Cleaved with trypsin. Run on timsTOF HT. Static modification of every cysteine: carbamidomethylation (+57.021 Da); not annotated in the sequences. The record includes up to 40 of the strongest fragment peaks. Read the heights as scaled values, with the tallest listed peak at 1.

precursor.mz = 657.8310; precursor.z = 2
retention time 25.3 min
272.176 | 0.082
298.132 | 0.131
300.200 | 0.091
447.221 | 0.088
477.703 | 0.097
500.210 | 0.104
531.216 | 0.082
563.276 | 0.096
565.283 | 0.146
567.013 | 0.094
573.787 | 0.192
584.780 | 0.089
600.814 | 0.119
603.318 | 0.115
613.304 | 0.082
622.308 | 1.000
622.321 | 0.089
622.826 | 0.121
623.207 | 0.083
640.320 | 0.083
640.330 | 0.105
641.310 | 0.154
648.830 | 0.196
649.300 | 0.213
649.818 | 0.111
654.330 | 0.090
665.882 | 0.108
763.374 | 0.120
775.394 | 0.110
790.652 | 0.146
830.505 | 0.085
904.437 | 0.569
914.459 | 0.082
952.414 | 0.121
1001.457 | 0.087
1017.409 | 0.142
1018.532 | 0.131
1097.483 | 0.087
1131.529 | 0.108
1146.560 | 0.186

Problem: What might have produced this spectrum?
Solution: APEIEDERLDK
Confidence in the match: near certain, 99%
Other contenders: none close

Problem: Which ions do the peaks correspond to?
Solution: 775.394 -> y6; 904.437 -> y7 +E; 1146.560 -> y9 +EI; 573.787 -> y9++; 622.308 -> y10++ +P; 584.780 -> b10++; 565.283 -> y9-NH3++; 613.304 -> y10-H2O++; 648.830 -> parent-H2O++

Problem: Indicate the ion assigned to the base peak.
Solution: m/z 622.308 is due to y10++, that is, the last 10 residues (PEIEDERLDK), charge 2+.

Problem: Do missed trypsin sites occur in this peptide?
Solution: No cut occurred after R8, so the count is 1.

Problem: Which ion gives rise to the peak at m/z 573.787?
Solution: Peak m/z 573.787 -> y9++: the last 9 residues (EIEDERLDK), charge 2+.